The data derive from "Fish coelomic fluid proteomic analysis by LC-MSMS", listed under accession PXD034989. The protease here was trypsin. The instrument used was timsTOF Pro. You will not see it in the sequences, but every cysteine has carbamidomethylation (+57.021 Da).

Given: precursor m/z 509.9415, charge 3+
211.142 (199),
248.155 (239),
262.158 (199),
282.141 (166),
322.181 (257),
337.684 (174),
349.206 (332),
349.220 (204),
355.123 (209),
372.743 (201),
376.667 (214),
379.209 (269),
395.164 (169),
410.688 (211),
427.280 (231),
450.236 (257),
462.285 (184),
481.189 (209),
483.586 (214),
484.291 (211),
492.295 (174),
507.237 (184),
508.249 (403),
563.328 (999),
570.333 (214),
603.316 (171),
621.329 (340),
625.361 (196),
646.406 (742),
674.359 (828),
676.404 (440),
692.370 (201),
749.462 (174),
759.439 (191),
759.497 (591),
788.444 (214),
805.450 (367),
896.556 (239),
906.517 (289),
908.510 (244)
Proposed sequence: CTEIGAHLAILTTK
Probability: 90%
Lower-ranked matches: none
Chemical formula: C66H114N18O21S
Error: -6.5 ppm
Share of listed intensity explained: 26%
Backbone bonds with an ion: 7 of 13
Order taken from the database: C1-G5, A9-I10, T13-K14
Annotation: 646.406 y6, 759.497 y7, 349.206 y3, 379.209 int IGAH, 248.155 y2, 896.556 y8, 484.291 y9^2, 625.361 y12-NH3^2, 462.285 y4